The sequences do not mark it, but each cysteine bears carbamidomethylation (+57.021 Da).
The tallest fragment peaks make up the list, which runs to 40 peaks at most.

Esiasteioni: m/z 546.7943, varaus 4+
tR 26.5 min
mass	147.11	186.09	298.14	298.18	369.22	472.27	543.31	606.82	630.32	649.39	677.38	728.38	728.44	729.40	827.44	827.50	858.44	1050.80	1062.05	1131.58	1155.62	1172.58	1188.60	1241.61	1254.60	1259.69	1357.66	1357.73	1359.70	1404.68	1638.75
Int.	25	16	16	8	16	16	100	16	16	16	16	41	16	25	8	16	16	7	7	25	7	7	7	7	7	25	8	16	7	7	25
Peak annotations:
mz,ion
147.11,y(1)
298.14,internal PEA
543.31,y(5)
728.38,y(7)
729.40,b(6)
827.44,y(8)
858.44,b(7)
1241.61,b(11)-NH3
1357.73,b(12)
Best candidate: LINMEKELASEVVGQPEAVK, 0.90
Formula: C95H162N24O32S
Mass error: -1.2 ppm
Bonds covered: 6 of 19
Neutral mass: 2183.148 Da

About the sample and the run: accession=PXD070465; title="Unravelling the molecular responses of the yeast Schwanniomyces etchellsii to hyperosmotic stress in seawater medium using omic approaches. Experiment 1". Digested with trypsin. MS instrument: TripleTOF 6600+.